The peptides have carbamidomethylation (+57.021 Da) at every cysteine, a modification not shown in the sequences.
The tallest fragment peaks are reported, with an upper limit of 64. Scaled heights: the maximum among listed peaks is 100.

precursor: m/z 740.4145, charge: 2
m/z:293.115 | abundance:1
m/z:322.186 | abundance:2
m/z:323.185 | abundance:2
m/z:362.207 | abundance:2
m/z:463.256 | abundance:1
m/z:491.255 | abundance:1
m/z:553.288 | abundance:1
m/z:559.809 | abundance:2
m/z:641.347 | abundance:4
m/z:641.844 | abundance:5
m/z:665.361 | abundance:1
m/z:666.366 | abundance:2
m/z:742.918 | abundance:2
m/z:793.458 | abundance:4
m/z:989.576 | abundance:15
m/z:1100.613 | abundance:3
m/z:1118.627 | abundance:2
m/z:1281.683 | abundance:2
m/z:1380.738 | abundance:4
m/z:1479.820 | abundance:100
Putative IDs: {"VVYEPVKITEFR": "99%"}
Molecular formula: C70H110N16O19 | Calculated monoisotopic mass: 1478.8133 Da | Precursor mass error: +0.8 ppm | Explained intensity: 95% | Protein match: NADH-quinone oxidoreductase subunit C (nuoC, Q9A6X2) | Position in protein: 164-175 | Order not shown by the fragments: P5-V6, I8-E10, F11-R12
Labelled peaks:
m/z:293.115 | abundance:1 | ann:unknown
m/z:322.186 | abundance:2 | ann:y2
m/z:323.185 | abundance:2 | ann:unknown
m/z:362.207 | abundance:2 | ann:b3
m/z:463.256 | abundance:1 | ann:a4
m/z:491.255 | abundance:1 | ann:b4
m/z:553.288 | abundance:1 | ann:unknown
m/z:559.809 | abundance:2 | ann:y9^2
m/z:641.347 | abundance:4 | ann:y10^2
m/z:641.844 | abundance:5 | ann:y10^2 iso1
m/z:665.361 | abundance:1 | ann:y5
m/z:666.366 | abundance:2 | ann:unknown
m/z:742.918 | abundance:2 | ann:unknown
m/z:793.458 | abundance:4 | ann:y6
m/z:989.576 | abundance:15 | ann:y8
m/z:1100.613 | abundance:3 | ann:y9-H2O
m/z:1118.627 | abundance:2 | ann:y9
m/z:1281.683 | abundance:2 | ann:y10
m/z:1380.738 | abundance:4 | ann:y11
m/z:1479.820 | abundance:100 | ann:prec

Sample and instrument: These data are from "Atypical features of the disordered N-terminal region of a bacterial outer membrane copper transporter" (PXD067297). Biological source: Caulobacter vibrioides NA1000. Periplasmic/OM extraction with Zwittergent, FASP digestion with trypsin or trypsin/Glu-C, nanoElute C18 column, timsTOF Pro PASEF, Mascot search. The sample: strain: NA1000; medium: PYE. The peptides result from digestion with trypsin. Analysis was carried out on timsTOF Pro.